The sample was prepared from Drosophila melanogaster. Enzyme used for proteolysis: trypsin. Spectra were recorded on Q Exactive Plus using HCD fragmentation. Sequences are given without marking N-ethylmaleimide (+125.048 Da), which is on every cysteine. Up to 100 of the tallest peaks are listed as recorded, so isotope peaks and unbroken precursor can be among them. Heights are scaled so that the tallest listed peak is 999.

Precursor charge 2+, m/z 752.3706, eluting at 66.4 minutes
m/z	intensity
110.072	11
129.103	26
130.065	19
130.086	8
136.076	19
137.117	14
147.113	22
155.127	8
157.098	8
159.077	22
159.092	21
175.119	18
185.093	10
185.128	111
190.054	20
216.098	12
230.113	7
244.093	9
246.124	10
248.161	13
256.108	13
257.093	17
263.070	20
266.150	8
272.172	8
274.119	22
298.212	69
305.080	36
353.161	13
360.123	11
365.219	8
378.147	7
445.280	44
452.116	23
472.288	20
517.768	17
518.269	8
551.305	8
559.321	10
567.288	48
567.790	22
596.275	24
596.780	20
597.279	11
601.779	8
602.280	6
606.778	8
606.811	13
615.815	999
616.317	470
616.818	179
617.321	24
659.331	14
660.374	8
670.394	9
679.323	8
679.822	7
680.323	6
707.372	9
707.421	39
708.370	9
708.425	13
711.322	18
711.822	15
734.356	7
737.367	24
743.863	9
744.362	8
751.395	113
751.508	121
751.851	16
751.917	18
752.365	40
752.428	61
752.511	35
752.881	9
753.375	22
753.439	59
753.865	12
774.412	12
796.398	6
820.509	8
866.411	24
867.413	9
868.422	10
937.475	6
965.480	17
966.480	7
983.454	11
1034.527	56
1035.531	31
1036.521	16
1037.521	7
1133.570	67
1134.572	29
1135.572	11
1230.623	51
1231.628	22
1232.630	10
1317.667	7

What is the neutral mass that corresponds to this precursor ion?
1502.727 Da = 2 × (m/z − 1.00728).

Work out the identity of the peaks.
147.113: y1 +K, 248.161: y2 +T, 551.305: y5 +TTT, 737.367: y7 +GE, 866.411: y8 +E, 965.480: y9 +V, 1036.521: y10 +A, 1133.570: y11 +P, 567.288: y11^2, 1230.623: y12 +P, 615.815: y12^2, 1317.667: y13 +S, 659.331: y13^2, 274.119: b2 +WS, 129.103: y1-18, 130.086: y1-17, 606.811: y12-18^2, 256.108: b2-18, 353.161: b3-18, 246.124: a2, 743.863: precursor-17^2, 157.098: int(SP-28), 185.093: int(SP), 266.150: int(PPA), 365.219: int(PPAV), 159.092: imm. W, 567.790: y11^2 iso1, 616.317: y12^2 iso1, 616.818: y12^2 iso2, 617.321: y12^2 iso3, 744.362: precursor-17^2 iso1, 867.413: y8 iso1, 868.422: y8 iso2, 966.480: y9 iso1, 1037.521: y10 iso1, 1134.572: y11 iso1, 1135.572: y11 iso2, 1231.628: y12 iso1, 1232.630: y12 iso2

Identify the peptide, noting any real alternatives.
WSPPAVEGETTTTK, probability 0.99

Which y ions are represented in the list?
y1, y2, y5, y7, y8, y9, y10, y11, y12 and y13.

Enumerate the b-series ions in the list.
b2.